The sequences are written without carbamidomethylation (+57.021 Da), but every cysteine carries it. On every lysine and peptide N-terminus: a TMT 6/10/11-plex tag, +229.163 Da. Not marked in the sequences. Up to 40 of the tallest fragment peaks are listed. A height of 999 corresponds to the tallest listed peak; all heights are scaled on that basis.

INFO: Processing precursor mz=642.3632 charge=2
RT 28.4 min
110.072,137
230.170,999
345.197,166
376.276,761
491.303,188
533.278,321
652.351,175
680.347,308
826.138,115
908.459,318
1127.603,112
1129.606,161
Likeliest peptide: DTSFIDK [99%]
Modified residues: only the fixed ones; Chemical formula: C52[13C]8H96N10[15N]2O18; Calculated monoisotopic mass: 1282.7175 Da; Precursor error: -4.4 ppm; Explained intensity: 86%; Source protein: P450 (Cytochrome) oxidoreductase b isoform X1 (porb, A0AC58HA80); Residues: 60-66; Taxon: Danio rerio; Precursor neutral mass: 1282.712 Da; Stretches of unproven order: T2-S3
Annotation:
110.072,137 (?)
230.170,999 (cleaved tag)
345.197,166 (b(1))
376.276,761 (y(1))
491.303,188 (y(2))
533.278,321 (b(3))
652.351,175 (a(4))
680.347,308 (b(4))
826.138,115 (?)
908.459,318 (b(6))
1127.603,112 (?)
1129.606,161 (?)

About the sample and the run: The biological source of the sample is Danio rerio. Recorded for this sample: material: liver; time: 21 days exposure. Proteins were subjected to digestion with trypsin. The instrument was Q Exactive.